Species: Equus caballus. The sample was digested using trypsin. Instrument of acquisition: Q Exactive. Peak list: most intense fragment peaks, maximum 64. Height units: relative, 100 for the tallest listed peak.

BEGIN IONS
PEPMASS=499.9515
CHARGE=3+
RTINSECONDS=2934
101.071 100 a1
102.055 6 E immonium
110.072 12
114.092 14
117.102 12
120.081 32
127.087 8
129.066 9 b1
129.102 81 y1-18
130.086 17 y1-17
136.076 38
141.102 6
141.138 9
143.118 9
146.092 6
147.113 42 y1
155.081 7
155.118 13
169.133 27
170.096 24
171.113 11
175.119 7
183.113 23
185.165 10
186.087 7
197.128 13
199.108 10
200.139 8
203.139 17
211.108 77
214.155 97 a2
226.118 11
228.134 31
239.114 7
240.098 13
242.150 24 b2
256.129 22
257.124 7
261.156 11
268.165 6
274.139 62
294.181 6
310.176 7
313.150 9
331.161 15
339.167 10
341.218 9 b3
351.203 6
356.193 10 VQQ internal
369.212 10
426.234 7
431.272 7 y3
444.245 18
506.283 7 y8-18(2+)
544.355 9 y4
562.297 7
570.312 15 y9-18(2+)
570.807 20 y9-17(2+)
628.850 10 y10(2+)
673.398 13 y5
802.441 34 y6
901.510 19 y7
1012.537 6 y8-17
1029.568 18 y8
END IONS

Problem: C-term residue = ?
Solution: Residue: lysine (K).

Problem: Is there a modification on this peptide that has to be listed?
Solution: Yes: carbamidomethylation on the N-terminus.

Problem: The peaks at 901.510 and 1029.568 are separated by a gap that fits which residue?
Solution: The gap amounts to 128.058; the matching residue is glutamine (Q) at residue mass 128.059.

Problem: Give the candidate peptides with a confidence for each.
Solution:
1. [Carbamidomethyl]-ALVQQVEELRQK (probable)

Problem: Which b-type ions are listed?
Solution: b1, b2 and b3.